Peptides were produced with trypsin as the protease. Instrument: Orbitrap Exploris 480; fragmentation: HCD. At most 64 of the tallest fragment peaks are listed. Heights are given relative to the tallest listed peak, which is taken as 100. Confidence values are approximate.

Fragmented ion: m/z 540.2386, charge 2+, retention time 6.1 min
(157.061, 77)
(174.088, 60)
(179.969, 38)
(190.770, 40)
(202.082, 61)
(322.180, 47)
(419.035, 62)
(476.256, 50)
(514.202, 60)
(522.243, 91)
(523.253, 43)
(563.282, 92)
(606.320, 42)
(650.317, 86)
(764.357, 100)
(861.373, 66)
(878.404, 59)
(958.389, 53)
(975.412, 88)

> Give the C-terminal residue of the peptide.
K = lysine.

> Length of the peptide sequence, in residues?
Residues: 10.

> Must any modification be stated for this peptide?
No, none.

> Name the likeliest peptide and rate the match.
1. NSNNSSNTNK - confident

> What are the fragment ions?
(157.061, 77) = ?
(174.088, 60) = a2
(179.969, 38) = ?
(190.770, 40) = ?
(202.082, 61) = b2
(322.180, 47) = ?
(419.035, 62) = ?
(476.256, 50) = y4
(514.202, 60) = ?
(522.243, 91) = ?
(523.253, 43) = ?
(563.282, 92) = y5
(606.320, 42) = ?
(650.317, 86) = y6
(764.357, 100) = y7
(861.373, 66) = y8-NH3
(878.404, 59) = y8
(958.389, 53) = ?
(975.412, 88) = ?

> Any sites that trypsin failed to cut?
None.

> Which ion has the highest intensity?
The ion at m/z 764.357 is y7, corresponding to the last 7 residues (NSSNTNK), charge 1+.

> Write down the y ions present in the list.
y4, y5, y6, y7 and y8.

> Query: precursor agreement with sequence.
The error is -1.2 ppm, given a calculated m/z of 540.2392.